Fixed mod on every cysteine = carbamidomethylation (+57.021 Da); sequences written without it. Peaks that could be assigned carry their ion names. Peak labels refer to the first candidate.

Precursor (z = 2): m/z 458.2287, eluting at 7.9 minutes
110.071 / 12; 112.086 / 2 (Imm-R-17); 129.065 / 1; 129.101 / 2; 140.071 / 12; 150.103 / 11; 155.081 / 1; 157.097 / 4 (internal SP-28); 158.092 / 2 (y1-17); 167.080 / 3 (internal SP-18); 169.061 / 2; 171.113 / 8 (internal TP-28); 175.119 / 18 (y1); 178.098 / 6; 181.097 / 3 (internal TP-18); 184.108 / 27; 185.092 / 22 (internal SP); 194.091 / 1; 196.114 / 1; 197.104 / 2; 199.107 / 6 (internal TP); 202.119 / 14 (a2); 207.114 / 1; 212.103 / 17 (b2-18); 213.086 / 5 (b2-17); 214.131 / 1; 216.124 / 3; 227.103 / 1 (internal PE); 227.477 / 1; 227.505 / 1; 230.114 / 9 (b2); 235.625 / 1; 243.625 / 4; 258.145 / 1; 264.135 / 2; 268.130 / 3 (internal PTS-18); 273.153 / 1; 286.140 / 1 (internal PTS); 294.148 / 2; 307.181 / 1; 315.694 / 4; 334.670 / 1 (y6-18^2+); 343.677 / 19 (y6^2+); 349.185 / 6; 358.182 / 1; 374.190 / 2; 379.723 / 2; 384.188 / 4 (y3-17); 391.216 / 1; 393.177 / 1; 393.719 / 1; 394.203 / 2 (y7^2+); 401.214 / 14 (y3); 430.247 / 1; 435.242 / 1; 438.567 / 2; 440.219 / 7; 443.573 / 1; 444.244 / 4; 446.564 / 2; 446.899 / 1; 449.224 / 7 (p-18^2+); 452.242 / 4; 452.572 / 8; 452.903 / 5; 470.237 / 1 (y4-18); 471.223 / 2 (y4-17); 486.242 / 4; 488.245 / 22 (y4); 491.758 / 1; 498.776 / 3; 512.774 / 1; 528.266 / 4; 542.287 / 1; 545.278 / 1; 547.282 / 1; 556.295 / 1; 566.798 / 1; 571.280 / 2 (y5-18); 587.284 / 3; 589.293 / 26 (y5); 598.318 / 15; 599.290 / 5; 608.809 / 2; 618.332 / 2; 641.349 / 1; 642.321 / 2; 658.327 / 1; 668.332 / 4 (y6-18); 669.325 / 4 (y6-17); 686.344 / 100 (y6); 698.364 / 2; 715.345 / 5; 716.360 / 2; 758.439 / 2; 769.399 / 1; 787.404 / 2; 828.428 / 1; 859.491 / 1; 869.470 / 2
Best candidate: QTPTSPER (secure, 99%)
Mods: none
Chemical formula: C37H62N12O15
Calculated mass: 914.4458 Da
Precursor error: -3.2 ppm
Matched intensity: 60%
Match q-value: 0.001
From protein: IF rod domain-containing protein (KRT13, A0A3Q1LJB2)
Location: 139-146
Neutral mass: 914.443 Da
Order not fixed by the main ion series: P6-E7

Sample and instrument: Origin (species): Bos taurus. Experimental condition: strain: Holstein; material: rumen epithelium. The digest was prepared with trypsin. How were the spectra acquired? On Q Exactive HF, using HCD.